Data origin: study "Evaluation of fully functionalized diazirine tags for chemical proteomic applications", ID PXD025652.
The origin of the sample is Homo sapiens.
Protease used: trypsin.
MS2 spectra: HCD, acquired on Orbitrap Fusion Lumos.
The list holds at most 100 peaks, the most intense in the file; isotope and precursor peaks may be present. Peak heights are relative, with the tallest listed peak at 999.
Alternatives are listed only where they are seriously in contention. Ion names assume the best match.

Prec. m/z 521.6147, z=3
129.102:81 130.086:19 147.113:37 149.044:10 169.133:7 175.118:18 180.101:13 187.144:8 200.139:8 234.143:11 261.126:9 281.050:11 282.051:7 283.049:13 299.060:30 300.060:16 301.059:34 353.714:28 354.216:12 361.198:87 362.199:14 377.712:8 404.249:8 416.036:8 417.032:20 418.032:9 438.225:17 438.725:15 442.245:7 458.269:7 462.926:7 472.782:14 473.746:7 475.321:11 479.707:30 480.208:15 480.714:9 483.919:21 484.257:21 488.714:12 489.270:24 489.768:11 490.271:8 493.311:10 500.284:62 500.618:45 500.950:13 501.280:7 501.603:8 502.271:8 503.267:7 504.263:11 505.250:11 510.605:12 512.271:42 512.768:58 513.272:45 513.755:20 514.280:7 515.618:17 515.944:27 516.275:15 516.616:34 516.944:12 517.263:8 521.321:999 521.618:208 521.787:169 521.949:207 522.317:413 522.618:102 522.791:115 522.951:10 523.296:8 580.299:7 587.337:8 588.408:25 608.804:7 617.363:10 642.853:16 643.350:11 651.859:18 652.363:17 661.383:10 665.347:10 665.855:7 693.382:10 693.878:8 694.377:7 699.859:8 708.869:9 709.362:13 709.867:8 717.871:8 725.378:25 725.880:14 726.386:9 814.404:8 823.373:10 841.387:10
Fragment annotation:
- y1-18, 129.102
- y1-17, 130.086
- y1, 147.113
- y2, 234.143
- b2, 261.126
- y7^2, 377.712
- y4, 404.249
- b7^2, 473.746
- y12^3, 483.919
- y12^3 13C, 484.257
- p-64^3, 500.284
- p-64^3 13C, 500.618
- p-64^3 13C2, 500.950
- p-64^3 13C3, 501.280
- p-18^3, 515.618
- p-17^3, 515.944
- p-17^3 13C, 516.275
- p^3, 521.618
- p^3 13C, 521.949
- b9^2, 580.299
- y10^2, 587.337
- b10^2, 608.804
- y6, 617.363
- y11-18^2, 642.853
- y11-18^2 13C, 643.350
- y11^2, 651.859
- y11^2 13C, 652.363
- b11^2, 665.347
- y12-64^2, 693.382
- y12-64^2 13C, 693.878
- y12-64^2 13C2, 694.377
- b12-18^2, 699.859
- b12^2, 708.869
- y12^2, 725.378
- y12^2 13C, 725.880
- y12^2 13C2, 726.386
Proposed sequence: IM(+15.99)EKKYHNVGLSK
Posterior probability: 0.99
Mods: oxidation on M2 | Bond coverage: 9 of 12 | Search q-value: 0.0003 | Source protein: Heterogeneous nuclear ribonucleoprotein D0 (HNRNPD, Q14103) | Location: 239-251 | Taxon: Homo sapiens | Neutral mass: 1561.822 Da